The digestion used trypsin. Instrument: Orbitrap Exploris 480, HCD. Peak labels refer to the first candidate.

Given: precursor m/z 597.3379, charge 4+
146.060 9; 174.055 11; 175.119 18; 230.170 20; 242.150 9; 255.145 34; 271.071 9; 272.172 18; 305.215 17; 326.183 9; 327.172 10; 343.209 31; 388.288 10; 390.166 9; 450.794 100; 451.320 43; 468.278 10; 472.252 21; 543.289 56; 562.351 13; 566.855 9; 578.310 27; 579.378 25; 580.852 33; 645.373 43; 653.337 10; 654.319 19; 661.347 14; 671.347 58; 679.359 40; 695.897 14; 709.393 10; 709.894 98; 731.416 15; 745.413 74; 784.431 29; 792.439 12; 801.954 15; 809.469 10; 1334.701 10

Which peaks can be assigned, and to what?
175.12: y1
242.15: internal LQ
255.15: y2-NH3
272.17: y2
305.22: whole tag
326.18: y3-NH3
327.17: y6-H2O^2
343.21: y3
390.17: internal PYE
450.79: b2^2
468.28: b1
472.25: y4
543.29: y5
580.85: b4^2
645.37: b5^2
653.34: y6-H2O
654.32: y6-NH3
671.35: y6
709.89: b6^2
745.41: b7^2
784.43: y7
801.95: b8^2

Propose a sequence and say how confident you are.
[TMTpro]-YK[TMTpro]PYEEALLQAEAPR
Confidence in the match: 99%

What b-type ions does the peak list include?
b1, b2, b4, b5, b6, b7 and b8.

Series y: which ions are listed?
y1, y2, y3, y4, y5, y6 and y7.